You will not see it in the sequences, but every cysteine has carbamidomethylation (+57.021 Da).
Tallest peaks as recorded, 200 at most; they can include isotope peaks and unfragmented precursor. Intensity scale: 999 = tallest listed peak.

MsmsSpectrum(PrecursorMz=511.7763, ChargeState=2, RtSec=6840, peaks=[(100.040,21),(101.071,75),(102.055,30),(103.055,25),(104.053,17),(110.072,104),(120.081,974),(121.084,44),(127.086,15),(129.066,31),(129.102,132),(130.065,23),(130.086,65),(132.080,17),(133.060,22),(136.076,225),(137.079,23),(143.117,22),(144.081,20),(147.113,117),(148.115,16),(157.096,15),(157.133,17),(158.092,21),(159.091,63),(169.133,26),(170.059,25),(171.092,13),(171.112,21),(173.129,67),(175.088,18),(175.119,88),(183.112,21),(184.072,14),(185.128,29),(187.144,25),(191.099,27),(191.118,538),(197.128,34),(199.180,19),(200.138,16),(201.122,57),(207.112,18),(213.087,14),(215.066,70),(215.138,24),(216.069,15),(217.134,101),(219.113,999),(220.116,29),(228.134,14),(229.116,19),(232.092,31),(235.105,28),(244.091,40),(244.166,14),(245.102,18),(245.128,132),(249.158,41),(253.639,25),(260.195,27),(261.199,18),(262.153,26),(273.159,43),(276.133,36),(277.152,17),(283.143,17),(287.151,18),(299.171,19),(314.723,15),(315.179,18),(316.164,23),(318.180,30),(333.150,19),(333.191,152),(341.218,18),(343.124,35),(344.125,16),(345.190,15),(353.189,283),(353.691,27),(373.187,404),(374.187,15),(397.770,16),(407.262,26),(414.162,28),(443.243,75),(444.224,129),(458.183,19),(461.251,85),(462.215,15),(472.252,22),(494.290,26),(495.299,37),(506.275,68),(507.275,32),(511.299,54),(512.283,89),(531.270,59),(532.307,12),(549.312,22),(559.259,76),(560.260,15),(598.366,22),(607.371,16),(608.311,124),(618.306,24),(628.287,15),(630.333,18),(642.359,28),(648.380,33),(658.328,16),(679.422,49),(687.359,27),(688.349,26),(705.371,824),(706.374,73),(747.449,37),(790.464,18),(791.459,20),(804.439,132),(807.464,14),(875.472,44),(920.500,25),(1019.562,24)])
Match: FAVPFQWK
Reliability: 0.99
Molecular formula: C53H71N11O10
Monoisotopic mass: 1021.5385 Da
Intensity explained: 69%
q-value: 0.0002
Species: Mus musculus
Precursor neutral mass: 1021.538 Da
Assignments: immonium Q 101.071, immonium F 120.081, immonium F M+1 121.084, y1-H2O 129.102, y1-NH3 130.086, int. AV-CO 143.117, y1 147.113, y1 M+1 148.115, immonium W 159.091, int. VP-CO 169.133, int. AV 171.112, a2 191.118, int. VP 197.128, int. PF-CO 217.134, b2 219.113, b2 M+1 220.116, int. PF 245.128, int. FQ 276.133, y2-H2O 315.179, y2-NH3 316.164, b3 318.180, y2 333.191, y5++ 353.189, y5++ M+1 353.691, int. PFQ 373.187, int. PFQ M+1 374.187, y3-H2O 443.243, y3-NH3 444.224, y3 461.251, int. FQW 462.215, int. VPFQ 472.252, y4 608.311, y5-NH3 688.349, y5 705.371, y5 M+1 706.374, y6 804.439, y7 875.472

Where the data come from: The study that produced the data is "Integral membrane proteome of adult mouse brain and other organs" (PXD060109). The origin of the sample is Mus musculus. The sample: genotype: wild type; material: intestine; extract: integral membrane fraction (carbonate-extracted); time: adult. Enzyme used for proteolysis: trypsin.